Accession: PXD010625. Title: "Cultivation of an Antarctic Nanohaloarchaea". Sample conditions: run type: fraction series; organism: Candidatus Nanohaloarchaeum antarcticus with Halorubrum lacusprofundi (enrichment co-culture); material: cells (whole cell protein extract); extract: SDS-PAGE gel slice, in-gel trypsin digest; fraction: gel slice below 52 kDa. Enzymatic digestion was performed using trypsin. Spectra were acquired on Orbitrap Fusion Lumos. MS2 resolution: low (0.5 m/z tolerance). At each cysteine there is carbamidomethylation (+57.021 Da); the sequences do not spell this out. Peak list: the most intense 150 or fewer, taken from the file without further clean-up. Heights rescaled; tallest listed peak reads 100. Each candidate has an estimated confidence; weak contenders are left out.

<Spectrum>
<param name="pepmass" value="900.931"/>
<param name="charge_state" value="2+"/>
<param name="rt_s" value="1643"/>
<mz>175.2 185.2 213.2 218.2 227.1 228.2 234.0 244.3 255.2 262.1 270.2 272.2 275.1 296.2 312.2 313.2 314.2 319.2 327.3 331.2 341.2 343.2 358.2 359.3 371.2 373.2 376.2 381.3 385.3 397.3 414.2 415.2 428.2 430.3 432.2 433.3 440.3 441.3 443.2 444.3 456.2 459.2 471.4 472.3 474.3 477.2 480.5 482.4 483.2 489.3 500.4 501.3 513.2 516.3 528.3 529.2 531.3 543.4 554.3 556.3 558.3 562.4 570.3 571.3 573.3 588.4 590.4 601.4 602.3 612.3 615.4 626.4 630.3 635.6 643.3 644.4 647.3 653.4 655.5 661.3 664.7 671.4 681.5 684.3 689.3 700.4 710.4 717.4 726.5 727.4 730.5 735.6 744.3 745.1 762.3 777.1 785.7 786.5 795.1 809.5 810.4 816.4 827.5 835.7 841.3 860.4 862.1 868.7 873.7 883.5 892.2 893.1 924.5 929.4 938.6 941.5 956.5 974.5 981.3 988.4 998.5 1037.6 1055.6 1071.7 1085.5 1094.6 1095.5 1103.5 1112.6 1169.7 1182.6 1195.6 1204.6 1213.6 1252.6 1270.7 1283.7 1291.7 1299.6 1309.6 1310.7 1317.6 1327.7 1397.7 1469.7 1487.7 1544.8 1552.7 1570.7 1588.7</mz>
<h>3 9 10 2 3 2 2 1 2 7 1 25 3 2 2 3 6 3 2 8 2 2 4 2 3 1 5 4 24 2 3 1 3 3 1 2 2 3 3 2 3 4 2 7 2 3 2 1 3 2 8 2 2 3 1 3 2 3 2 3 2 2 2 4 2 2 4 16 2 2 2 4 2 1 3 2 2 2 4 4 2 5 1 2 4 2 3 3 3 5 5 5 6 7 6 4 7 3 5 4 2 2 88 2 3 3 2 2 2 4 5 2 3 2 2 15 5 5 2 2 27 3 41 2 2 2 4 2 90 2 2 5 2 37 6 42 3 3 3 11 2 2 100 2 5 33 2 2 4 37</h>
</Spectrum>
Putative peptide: LVTCGGTGGGNPETDIPR - 99%
Elemental formula: C73H121N23O28S; Matched intensity: 70%; Order not fixed by the main ion series: L1-V2
Identified fragments:
| m/z | ion |
|---|---|
| 175.2 | y(1) |
| 272.2 | y(2) |
| 385.3 | y(3) |
| 500.4 | y(4) |
| 601.4 | y(5) |
| 730.5 | y(6) |
| 827.5 | y(7) |
| 941.5 | y(8) |
| 998.5 | y(9) |
| 1055.6 | y(10) |
| 1112.6 | y(11) |
| 1213.6 | y(12) |
| 1270.7 | y(13) |
| 1327.7 | y(14) |
| 1487.7 | y(15) |
| 1588.7 | y(16) |
| 213.2 | b(2) |
| 314.2 | b(3) |
| 588.4 | b(6) |
| 689.3 | b(7) |
| 860.4 | b(10) |
| 974.5 | b(11) |
| 255.2 | y(2)-NH3 |
| 809.5 | y(7)-H2O |
| 924.5 | y(8)-NH3 |
| 1037.6 | y(10)-H2O |
| 1195.6 | y(12)-H2O |
| 1252.6 | y(13)-H2O |
| 1309.6 | y(14)-H2O |
| 1469.7 | y(15)-H2O |
| 1570.7 | y(16)-H2O |
| 296.2 | b(3)-H2O |
| 456.2 | b(4)-H2O |
| 671.4 | b(7)-H2O |
| 956.5 | b(11)-H2O |
| 1283.7 | b(14)-H2O |
| 185.2 | a(2) |
| 661.3 | a(7) |
| 501.3 | y(4) M+1 |
| 602.3 | y(5) M+1 |